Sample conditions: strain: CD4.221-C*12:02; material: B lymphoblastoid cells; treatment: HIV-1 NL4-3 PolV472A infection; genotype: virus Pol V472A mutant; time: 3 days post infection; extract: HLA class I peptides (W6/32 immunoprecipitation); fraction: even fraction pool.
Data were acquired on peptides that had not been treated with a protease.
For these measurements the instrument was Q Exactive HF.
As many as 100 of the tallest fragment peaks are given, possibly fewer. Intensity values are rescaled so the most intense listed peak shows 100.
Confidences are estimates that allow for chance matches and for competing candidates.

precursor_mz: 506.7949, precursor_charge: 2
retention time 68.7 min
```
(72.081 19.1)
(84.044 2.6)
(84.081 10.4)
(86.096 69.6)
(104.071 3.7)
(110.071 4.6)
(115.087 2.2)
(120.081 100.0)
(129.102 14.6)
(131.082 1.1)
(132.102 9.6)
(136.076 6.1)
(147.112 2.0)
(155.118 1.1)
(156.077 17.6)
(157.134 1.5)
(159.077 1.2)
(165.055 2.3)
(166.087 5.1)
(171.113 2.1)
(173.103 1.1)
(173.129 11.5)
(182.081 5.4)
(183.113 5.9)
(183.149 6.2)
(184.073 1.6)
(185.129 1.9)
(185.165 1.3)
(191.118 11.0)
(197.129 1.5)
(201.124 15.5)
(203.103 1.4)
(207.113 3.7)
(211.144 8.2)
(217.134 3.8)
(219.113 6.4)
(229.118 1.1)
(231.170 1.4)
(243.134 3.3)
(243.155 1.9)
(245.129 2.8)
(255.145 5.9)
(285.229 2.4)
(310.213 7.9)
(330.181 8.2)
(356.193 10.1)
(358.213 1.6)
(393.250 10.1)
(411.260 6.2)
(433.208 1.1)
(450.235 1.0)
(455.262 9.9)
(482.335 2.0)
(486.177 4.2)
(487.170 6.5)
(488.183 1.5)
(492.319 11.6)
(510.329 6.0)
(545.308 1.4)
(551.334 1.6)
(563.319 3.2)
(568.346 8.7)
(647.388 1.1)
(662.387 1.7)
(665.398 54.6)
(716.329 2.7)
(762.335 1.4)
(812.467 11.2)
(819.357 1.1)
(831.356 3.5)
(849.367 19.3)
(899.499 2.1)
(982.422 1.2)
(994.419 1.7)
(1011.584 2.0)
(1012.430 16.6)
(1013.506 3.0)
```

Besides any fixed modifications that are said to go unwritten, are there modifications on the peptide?
No.

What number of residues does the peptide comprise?
9 residues in total.

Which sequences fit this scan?
ISFPLVTVH [99%]

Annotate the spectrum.
ion	m/z
V immonium	72.081
L/I immonium	86.096
H immonium	110.071
F immonium	120.081
y1	156.077
a2	173.129
b2-H2O	183.113
int PL-CO	183.149
b2	201.124
int PL	211.144
int FP-CO	217.134
int FP	245.129
y2	255.145
int PLV	310.213
b3-H2O	330.181
y3	356.193
int FPL	358.213
int PLVT	411.260
y4	455.262
int PLVTV	510.329
y5	568.346
y6-H2O	647.388
y6	665.398
y7	812.467
y8	899.499

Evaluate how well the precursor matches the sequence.
The error is -0.1 ppm relative to the theoretical m/z of 506.7949.